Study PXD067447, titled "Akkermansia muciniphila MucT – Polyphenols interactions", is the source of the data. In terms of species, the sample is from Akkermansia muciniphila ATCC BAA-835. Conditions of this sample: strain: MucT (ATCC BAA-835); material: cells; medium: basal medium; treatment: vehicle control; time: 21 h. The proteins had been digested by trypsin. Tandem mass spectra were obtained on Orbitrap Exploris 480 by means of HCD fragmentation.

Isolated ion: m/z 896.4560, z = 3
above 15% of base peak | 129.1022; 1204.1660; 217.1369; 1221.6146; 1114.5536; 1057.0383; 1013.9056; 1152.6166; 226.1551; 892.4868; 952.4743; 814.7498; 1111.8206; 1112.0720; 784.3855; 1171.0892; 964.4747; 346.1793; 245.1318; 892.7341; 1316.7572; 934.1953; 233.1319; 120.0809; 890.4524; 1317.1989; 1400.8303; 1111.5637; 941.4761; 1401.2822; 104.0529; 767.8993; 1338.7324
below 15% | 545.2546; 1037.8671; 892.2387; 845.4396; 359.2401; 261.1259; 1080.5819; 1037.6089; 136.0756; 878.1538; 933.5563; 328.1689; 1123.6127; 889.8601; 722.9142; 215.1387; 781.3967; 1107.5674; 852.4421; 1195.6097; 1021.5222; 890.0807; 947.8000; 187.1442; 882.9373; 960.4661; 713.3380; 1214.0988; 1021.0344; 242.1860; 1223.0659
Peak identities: y3 (359.2401) | y7 (845.4396) | y8 (960.4661) | y13++ (767.8993) | y15++ (882.9373) | y16++ (964.4747) | y18++ (1057.0383) | y19++ (1114.5536) | y20++ (1171.0892) | y21++ (1221.6146) | y21+++ (814.7498) | y22+++ (852.4421) | b2 (245.1318) | b3 (346.1793) | b3-H2O (328.1689) | a2 (217.1369) | prec-NH3+++ (890.4524) | imm(M) (104.0529) | imm(F) (120.0809) | imm(Y) (136.0756)
Top candidate: MITIDGKYTEARVFTDELEDLAR with an M+1 precursor, probability 0.90
Formula: C117H188N30O40S | Matched intensity: 35% | Backbone bonds with an ion: 11 of 22 | Measured neutral mass: 2686.346 Da (M+1 peak) | Order taken from the database: G6-K7, T9-E10, A11-T15, E17-D20, L21-R23